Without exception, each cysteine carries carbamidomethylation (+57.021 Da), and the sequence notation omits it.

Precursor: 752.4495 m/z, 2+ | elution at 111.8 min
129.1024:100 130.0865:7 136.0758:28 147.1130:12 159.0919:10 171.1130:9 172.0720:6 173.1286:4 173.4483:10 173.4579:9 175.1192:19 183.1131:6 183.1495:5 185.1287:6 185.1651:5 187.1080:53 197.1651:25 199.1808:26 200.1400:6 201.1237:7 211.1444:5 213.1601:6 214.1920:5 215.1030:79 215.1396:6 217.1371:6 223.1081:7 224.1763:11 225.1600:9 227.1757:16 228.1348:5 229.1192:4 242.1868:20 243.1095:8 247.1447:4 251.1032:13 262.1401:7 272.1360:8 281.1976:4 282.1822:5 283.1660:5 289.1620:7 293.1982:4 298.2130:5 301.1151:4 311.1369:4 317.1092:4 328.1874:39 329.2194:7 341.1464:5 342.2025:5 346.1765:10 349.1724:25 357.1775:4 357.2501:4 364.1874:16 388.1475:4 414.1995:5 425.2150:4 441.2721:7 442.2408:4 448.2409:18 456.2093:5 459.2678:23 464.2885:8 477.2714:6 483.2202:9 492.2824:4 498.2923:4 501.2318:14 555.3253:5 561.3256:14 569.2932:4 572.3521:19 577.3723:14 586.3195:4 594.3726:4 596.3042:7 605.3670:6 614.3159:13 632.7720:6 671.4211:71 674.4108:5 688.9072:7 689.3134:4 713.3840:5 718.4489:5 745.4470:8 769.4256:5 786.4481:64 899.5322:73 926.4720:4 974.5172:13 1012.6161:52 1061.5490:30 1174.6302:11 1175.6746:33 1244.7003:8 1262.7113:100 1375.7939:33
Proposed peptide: KLSYLIDVLGLNR
Certainty: 99%
Chemical formula: C69H118N18O19
Precursor mass error: +1.6 ppm
Matched intensity: 66%
Bond coverage: 11 of 12
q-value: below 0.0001
Protein match: Peptidase S8/S53 domain-containing protein (HMPREF0397_1983, D5RFJ8)
Position in protein: 490-502
Protein's organism: Fusobacterium nucleatum
Observed mass: 1502.884 Da
Order not fixed by the main ion series: G10-L11
Explained peaks: y11 (1262.7113), int DV (215.1030), y8 (899.5322), y6 (671.4211), y7 (786.4481), int DV-CO (187.1080), y9 (1012.6161), int IDV (328.1874), y12 (1375.7939), y10 (1175.6746), imm(Y) (136.0758), int LI-CO (199.1808), y4 (459.2678), b2 (242.1868), y1 (175.1192), y5 (572.3521), int LI (227.1757), int LSY (364.1874), a5 (577.3723), int SY (251.1032), b2-H2O (224.1763), int LSY-H2O (346.1765), int LG (171.1130), b2-NH3 (225.1600), a4 (464.2885), y2-NH3 (272.1360), y11-H2O (1244.7003), int SY-CO (223.1081), y2 (289.1620), int LIDV (441.2721), b3 (329.2194), int LS (201.1237), int LS-H2O (183.1131), b5 (605.3670), int LSYL (477.2714), int VL (213.1601), int LN-CO (200.1400), y5-NH3 (555.3253), int VL-CO (185.1651), int LN (228.1348), a2 (214.1920), int LID (342.2025), b6 (718.4489), y7-NH3 (769.4256), y4-NH3 (442.2408), int ID (229.1192), int LS-CO (173.1286), b4 (492.2824)

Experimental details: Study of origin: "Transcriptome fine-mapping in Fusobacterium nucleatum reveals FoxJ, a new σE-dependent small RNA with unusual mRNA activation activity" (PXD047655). Sample from Fusobacterium nucleatum subsp. nucleatum ATCC 23726. Experimental condition: strain: ATCC 23726; material: cells; genome: NZ_CP028109.1. Cleavage enzyme: trypsin. Which instrument and fragmentation? Orbitrap Fusion and HCD.